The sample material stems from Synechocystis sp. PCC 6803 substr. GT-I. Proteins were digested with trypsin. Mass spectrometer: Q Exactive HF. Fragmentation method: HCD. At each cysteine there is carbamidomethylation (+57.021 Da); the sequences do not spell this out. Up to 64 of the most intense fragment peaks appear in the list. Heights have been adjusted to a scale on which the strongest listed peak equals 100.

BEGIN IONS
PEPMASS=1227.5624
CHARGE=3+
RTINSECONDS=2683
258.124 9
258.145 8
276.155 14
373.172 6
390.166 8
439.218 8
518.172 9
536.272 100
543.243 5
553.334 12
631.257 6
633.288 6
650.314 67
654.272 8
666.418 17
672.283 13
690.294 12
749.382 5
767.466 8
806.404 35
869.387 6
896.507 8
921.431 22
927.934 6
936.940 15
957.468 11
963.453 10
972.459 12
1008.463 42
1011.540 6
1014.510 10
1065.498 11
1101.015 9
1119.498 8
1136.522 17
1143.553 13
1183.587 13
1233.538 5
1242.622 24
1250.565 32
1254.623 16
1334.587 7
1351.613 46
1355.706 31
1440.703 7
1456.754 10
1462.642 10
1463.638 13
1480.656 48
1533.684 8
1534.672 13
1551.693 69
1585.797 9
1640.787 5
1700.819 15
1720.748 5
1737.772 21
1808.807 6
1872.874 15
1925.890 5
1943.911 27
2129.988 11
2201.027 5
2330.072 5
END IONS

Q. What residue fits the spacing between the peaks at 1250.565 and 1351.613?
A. The spacing comes out at 101.048. That corresponds to threonine (T), residue mass 101.048.

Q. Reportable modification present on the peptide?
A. None to report.

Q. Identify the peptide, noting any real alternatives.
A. ATAESTEPKVEVLTEDGDAWAETNQSDGVNPYEK (0.99)

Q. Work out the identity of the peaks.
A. 258.124 (int AW), 258.145 (y2-H2O), 276.155 (y2), 373.172 (b4), 390.166 (int PYE), 439.218 (y3), 536.272 (y4), 543.243 (b6-H2O), 553.334 (int PKVEV), 633.288 (y5-NH3), 650.314 (y5), 666.418 (int PKVEVL), 672.283 (b7-H2O), 690.294 (b7), 749.382 (y6), 806.404 (y7), 869.387 (y15++), 921.431 (y8), 927.934 (b18-H2O++), 936.940 (b18++), 963.453 (b19-H2O++), 972.459 (b19++), 1008.463 (y9), 1014.510 (b10), 1065.498 (b20++), 1101.015 (b21++), 1119.498 (y10-NH3), 1136.522 (y10), 1143.553 (b11), 1233.538 (y11-NH3), 1242.622 (b12), 1250.565 (y11), 1334.587 (y12-NH3), 1351.613 (y12), 1355.706 (b13), 1456.754 (b14), 1462.642 (y13-H2O), 1463.638 (y13-NH3), 1480.656 (y13), 1533.684 (y14-H2O), 1534.672 (y14-NH3), 1551.693 (y14), 1585.797 (b15), 1700.819 (b16), 1720.748 (y15-NH3), 1737.772 (y15), 1808.807 (y16), 1872.874 (b18), 1925.890 (b19-H2O), 1943.911 (b19), 2129.988 (b20), 2201.027 (b21), 2330.072 (b22)

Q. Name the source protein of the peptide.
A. Heat shock protein (htpG, P74702), residues 388 to 421.